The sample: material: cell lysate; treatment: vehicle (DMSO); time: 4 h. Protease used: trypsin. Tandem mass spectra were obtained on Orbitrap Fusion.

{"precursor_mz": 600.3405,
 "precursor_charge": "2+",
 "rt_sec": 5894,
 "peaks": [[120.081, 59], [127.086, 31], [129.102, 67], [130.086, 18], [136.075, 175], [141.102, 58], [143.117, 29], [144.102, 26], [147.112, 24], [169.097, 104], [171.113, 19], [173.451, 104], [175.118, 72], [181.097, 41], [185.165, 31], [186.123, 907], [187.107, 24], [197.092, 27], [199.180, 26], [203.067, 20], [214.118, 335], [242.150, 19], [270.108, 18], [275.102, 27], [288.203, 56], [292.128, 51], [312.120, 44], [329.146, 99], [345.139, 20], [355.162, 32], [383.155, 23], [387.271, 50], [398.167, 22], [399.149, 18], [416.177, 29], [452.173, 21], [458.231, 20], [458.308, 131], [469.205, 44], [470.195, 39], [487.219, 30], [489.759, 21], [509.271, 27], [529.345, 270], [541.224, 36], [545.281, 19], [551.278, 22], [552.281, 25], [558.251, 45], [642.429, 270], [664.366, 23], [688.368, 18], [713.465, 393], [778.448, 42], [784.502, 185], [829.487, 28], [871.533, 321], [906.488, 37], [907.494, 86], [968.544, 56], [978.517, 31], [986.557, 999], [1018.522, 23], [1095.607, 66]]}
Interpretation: NVDSAALAAVIR
How sure: secure, 99%
Modifications: none
Elemental formula: C51H90N16O17
Monoisotopic mass: 1198.6670 Da
Mass error: -0.4 ppm
Backbone bonds with an ion: 10 of 11
Protein: Histidine--tRNA ligase (CLOSTASPAR_00658, C0CUG8)
Position in protein: 364-375
Neutral mass: 1198.666 Da
Order not fixed by the main ion series: N1-V2
Identified fragments: y1 175.118; y2 288.203; y3 387.271; y4 458.308; y5 529.345; y6 642.429; y7 713.465; y8 784.502; y9 871.533; y10 986.557; b2 214.118; b3 329.146; b4 416.177; b5 487.219; b6 558.251; y10-H2O 968.544; b2-NH3 197.092; b3-NH3 312.120; b4-H2O 398.167; b4-NH3 399.149; b5-H2O 469.205; b6-NH3 541.224; a2 186.123; internal AV-CO 143.117; internal AV 171.113; internal DS 203.067; internal AAV 242.150; internal DSAA 345.139